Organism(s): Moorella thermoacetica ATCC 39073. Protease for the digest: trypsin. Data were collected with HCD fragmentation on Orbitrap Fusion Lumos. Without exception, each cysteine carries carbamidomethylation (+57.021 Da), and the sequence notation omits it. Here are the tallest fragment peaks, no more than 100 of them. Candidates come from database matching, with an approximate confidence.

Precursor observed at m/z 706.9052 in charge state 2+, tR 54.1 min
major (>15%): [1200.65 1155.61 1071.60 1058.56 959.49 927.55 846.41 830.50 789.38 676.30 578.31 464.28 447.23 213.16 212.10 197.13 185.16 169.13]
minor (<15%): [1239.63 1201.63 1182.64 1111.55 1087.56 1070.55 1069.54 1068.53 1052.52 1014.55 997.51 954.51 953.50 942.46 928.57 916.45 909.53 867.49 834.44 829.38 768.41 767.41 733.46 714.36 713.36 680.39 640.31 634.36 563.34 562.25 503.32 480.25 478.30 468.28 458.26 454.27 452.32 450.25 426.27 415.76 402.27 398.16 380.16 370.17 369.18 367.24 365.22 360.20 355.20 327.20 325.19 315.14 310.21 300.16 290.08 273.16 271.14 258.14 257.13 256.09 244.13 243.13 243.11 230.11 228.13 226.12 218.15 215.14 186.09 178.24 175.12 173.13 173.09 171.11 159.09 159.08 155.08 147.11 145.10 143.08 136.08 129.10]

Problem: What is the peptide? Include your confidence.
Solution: {"VLEGSPPGLLTTTK": 0.99}

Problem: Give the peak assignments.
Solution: 927.55: y9; 185.16: a2; 464.28: y9++; 830.50: y8; 213.16: b2; 1200.65: y12; 1071.60: y11; 1182.64: y12-H2O; 129.10: y1-H2O; 450.25: y4; 563.34: y5; 909.53: y9-H2O; 147.11: y1; 415.76: y8++; 478.30: internal PPGLL; 300.16: internal LEG; 365.22: internal PPGL
Probably mixed in: TGVPVIGLNDSGGAR [z=2] - 159.08: b2; 175.12: y1; 258.14: b3; 360.20: y4; 447.23: y5; 454.27: b5; 562.25: y6; 676.30: y7; 789.38: y8; 846.41: y9; 959.49: y10; 1058.56: y11; 1155.61: y12